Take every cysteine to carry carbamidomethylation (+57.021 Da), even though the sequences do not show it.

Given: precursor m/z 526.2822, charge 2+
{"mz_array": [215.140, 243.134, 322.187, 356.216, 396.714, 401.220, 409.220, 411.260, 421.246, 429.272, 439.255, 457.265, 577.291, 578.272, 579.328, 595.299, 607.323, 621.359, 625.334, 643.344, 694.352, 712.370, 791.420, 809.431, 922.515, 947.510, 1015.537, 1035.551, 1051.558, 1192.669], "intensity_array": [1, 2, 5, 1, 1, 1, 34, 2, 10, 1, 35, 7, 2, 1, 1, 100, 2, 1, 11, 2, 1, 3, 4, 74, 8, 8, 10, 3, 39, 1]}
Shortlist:
* EIK[hydroxyisobutyryl]WSFR	highly likely
PTMs: hydroxyisobutyrylation on K3
Mass error: +0.0 ppm
Matched intensity: 88%
Backbone bonds with an ion: 5 of 6
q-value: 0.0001
Ions assigned: 595.299 y4, 809.431 y5, 1051.558 precursor, 439.255 b3-H2O, 409.220 y3, 625.334 b4-H2O, 922.515 y6, 457.265 b3, 322.187 y2, 791.420 y5-H2O, 712.370 b5-H2O, 243.134 b2, 643.344 b4, 577.291 y4-H2O, 578.272 y4-NH3, 429.272 a3, 215.140 a2, 401.220 internal K[hydroxyisobutyryl]W

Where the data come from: Organism: Mus musculus. Sample details: material: kidney. The protein sample was treated with trypsin for digestion. Recorded on timsTOF Pro. Where isotope peaks gave a fragment's charge, it was converted to its singly charged m/z.